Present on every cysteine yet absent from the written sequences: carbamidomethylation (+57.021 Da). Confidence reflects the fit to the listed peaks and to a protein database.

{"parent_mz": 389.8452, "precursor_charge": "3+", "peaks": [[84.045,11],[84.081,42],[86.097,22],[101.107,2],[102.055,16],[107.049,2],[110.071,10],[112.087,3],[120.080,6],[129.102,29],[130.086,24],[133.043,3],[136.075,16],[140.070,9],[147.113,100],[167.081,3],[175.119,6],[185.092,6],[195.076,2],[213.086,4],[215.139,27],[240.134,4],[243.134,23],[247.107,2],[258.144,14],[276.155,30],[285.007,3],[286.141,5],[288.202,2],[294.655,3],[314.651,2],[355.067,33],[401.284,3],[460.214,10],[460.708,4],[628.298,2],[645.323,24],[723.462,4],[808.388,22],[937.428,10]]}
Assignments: 175.119 = y1+; 294.655 = y4++; 645.323 = y5+; 808.388 = y6+; 937.428 = y7+; 286.141 = y4-NH3++; 628.298 = y5-NH3+; 314.651 = y5-NH3++; 460.214 = y7-H2O++; 460.708 = y7-NH3++; 213.086 = b2-H2O+; 102.055 = a1+; 84.045 = Imm-E-H2O; 112.087 = Imm-R-NH3; 133.043 = Imm-C(cam); 136.075 = Imm-Y
Interpretation: ETEYGPCRR
ID confidence: 99%
Molecular formula: C47H74N16O17S | Explained intensity: 26% | Cleavages seen: 5 of 8 | Observed mass: 1166.514 Da

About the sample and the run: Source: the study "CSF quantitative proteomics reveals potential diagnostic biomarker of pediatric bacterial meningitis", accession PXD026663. The sample comes from Homo sapiens. Sample details: material: cerebrospinal fluid. Proteolysis was carried out with trypsin. Recorded on Q Exactive. Where isotope peaks gave a fragment's charge, it was converted to its singly charged m/z.